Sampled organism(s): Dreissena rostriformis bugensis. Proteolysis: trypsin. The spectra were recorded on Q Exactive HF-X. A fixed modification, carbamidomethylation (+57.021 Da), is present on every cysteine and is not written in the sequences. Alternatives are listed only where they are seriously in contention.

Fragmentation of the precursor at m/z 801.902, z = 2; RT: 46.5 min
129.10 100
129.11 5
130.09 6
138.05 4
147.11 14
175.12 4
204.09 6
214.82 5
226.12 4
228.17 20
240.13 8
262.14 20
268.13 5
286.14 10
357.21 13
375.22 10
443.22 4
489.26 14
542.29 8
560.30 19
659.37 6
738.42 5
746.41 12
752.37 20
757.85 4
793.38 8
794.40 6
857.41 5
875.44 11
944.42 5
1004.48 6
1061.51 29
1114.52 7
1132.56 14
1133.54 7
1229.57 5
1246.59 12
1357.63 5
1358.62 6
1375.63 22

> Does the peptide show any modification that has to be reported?
None to report.

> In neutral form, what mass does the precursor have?
Neutral mass = 2 × (m/z − 1.00728) = 1601.789 Da.

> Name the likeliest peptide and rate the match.
1. VKENAGEESVANLDK (prob. 99%)

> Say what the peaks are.
y1 147.11, y2 262.14, y3 375.22, y4 489.26, y5 560.30, y6 659.37, y7 746.41, y8 875.44, y9 1004.48, y10 1061.51, y11 1132.56, y12 1246.59, y13 1375.63, y14 2+ 752.37, b2 228.17, b3 357.21, b5 542.29, b8 857.41, b9 944.42, b11 1114.52, y1-H2O 129.10, y1-NH3 130.09, y12-NH3 1229.57, y13-H2O 1357.63, y13-NH3 1358.62, precursor-NH3 2+ 793.38, int KENA 443.22

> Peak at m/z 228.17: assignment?
You are looking at b2 at m/z 228.17, which corresponds to the first 2 residues (VK), charge 1+.

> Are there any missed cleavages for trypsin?
Missed after K2; count 1.